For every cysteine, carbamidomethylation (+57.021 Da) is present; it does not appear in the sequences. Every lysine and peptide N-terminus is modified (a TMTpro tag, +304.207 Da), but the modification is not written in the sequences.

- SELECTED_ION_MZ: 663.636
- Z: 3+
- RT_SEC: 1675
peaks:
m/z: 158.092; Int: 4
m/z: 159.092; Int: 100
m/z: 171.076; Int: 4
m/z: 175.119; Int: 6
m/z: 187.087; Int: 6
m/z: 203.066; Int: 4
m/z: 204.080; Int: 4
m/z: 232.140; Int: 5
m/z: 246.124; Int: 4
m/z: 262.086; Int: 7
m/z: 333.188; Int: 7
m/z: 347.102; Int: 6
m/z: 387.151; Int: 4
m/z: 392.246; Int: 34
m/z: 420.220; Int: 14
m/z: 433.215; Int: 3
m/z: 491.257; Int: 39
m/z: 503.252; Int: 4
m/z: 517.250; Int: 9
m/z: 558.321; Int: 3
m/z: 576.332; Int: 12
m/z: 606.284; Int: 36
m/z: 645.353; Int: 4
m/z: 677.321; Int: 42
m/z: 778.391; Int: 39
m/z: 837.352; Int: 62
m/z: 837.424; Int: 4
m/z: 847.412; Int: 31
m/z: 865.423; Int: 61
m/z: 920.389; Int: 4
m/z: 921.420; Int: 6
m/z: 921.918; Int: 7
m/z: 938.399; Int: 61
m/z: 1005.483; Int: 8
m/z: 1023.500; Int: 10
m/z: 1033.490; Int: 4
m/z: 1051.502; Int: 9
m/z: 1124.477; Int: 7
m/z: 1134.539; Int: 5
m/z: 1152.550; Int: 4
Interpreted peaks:
y1-NH3: 158.092
Imm-W: 159.092
y1: 175.119
SD internal: 203.066
y2: 232.140
TC internal: 262.086
y3: 333.188
CAD internal: 347.102
PSSD internal: 387.151
b1: 392.246
y4: 420.220
y5: 491.257
b3-H2O: 558.321
b3: 576.332
y6: 606.284
b4-H2O: 645.353
y7: 677.321
b5: 778.391
y8: 837.352
a6: 837.424
b6-H2O: 847.412
b6: 865.423
y9-H2O: 920.389
y9: 938.399
a7: 1023.500
b7-H2O: 1033.490
b7: 1051.502
y10: 1124.477
b8-H2O: 1134.539
b8: 1152.550
Peptide matches:
1. SPSSDSWTCADASTGR (99%)
Formula: C74[13C]7H126N22[15N]2O32S | Calculated mass: 1987.8866 Da | Backbone bonds with an ion: 13 of 15 | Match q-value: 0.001

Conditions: The sample material stems from Mus musculus. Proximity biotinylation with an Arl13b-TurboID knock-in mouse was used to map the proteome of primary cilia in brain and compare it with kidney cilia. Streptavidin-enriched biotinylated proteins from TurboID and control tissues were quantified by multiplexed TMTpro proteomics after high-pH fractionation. Experimental condition: extract: streptavidin-enriched biotinylated proteins; fraction: fraction 4. Enzymatic digestion was performed using trypsin. Ions fragmented via HCD.